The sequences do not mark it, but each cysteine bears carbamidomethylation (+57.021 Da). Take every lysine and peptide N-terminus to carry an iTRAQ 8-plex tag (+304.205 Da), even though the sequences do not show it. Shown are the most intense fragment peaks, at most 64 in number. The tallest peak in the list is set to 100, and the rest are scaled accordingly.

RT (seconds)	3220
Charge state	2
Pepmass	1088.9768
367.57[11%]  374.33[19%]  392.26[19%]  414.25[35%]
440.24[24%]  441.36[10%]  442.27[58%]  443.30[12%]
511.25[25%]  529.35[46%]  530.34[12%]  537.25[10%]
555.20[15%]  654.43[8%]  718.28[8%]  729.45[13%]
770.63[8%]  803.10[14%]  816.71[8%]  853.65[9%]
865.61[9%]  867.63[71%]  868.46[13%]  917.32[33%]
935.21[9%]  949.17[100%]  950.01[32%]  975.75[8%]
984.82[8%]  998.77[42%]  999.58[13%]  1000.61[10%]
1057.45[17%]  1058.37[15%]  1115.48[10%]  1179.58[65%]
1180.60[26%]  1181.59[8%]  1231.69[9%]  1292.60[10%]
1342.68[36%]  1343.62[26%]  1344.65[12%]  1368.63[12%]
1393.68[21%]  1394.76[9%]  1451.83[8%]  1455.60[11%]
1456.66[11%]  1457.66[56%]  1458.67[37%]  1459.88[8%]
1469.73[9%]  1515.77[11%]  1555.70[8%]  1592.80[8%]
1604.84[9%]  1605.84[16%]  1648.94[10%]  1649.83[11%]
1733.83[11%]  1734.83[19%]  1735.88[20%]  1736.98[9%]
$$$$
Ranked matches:
1) HSPSGM[Oxidation]FDYDFEYVY (prob. 99%)
Calculated monoisotopic mass: 2175.9402 Da | Mass error: -0.5 ppm | Intensity explained: 59% | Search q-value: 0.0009 | Protein: Chromatin modification-related protein MEAF6 (Meaf6, A0A8I6AMU4) | Location: 264-278 | Neutral mass: 2175.939 Da | Order taken from the database: P3-M6, F7-D8
Annotated peaks: 442.27 [b1 +H]; 529.35 [b2 +S]; 917.32 [b6]; 1179.58 [b8 +FD]; 1342.68 [b9 +Y]; 1457.66 [b10 +D]; 729.45 [b10 2+]; 1604.84 [b11 +F]; 803.10 [b11 2+]; 1733.83 [b12 +E]; 867.63 [b12 2+]; 949.17 [b13 2+ +Y]; 998.77 [b14 2+ +V]; 555.20 [y4-H2O]; 511.25 [b2-H2O]; 414.25 [a1]; 443.30 [b1 isotope]; 530.34 [b2 isotope]; 1180.60 [b8 isotope]; 1343.62 [b9 isotope]; 1458.67 [b10 isotope]

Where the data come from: organism=Rattus rattus. Proteins were subjected to digestion with trypsin. Data were collected with CID fragmentation on LTQ Orbitrap Velos. Fragments were measured at unit resolution, so match them within 0.5 m/z.